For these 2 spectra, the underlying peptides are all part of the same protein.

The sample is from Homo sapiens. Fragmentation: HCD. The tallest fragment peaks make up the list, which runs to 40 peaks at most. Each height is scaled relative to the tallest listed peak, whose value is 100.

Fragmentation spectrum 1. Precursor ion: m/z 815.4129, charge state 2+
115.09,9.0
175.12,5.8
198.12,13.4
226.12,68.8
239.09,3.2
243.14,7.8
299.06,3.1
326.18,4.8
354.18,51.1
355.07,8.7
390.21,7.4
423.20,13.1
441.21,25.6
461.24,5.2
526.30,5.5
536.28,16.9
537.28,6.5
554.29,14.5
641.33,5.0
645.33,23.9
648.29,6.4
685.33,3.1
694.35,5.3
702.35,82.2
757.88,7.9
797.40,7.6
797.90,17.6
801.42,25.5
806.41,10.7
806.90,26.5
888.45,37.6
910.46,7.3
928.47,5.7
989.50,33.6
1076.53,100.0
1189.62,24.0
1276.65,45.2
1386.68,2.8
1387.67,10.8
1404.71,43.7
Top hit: PQQSISTSVGPSASQR, near certain
Peak identities:
y11	1076.53
y7	702.35
b2	226.12
b3	354.18
y13	1276.65
y14	1404.71
y9	888.45
y10	989.50
parent-NH3 2+	806.90
b4	441.21
y8	801.42
y12	1189.62
y6	645.33
b5-H2O	536.28
b5	554.29
a2	198.12
b4-H2O	423.20
y14-NH3	1387.67
parent-H2O 2+	806.41
y15-H2O 2+	757.88
y3	390.21
b9-H2O	910.46
y1	175.12
b9	928.47
a5	526.30
y14-NH3 2+	694.35
y4	461.24
b6	641.33
a3	326.18
y7-NH3	685.33
y14-H2O	1386.68

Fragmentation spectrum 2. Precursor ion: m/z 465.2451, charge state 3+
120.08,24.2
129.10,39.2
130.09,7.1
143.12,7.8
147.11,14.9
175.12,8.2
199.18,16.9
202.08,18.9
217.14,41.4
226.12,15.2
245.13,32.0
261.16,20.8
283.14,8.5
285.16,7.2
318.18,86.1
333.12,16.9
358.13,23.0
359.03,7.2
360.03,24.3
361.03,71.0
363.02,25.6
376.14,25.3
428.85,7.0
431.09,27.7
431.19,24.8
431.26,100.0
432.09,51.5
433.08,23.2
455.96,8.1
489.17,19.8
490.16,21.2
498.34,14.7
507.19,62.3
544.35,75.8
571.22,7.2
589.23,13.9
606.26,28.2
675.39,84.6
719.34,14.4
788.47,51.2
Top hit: SSSNMVIMLIGNK, near certain
Peak identities:
y4	431.26
y3	318.18
y6	675.39
y5	544.35
b5	507.19
y7	788.47
int. IM-CO	217.14
y1-H2O	129.10
int. IM	245.13
b6	606.26
b4	376.14
b4-H2O	358.13
b5-NH3	490.16
y2	261.16
b5-H2O	489.17
int. SN	202.08
int. SNM	333.12
y1	147.11
b7	719.34
b6-NH3	589.23
int. IGN	285.16
y1-NH3	130.09

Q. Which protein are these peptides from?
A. Ras-related protein Rab-2B (RAB2B, Q8WUD1).

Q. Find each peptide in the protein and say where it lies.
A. SSSNMVIMLIGNK (108-120), PQQSISTSVGPSASQR (189-204).

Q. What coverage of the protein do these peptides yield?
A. The protein has 216 residues and they cover 29 of them (13%).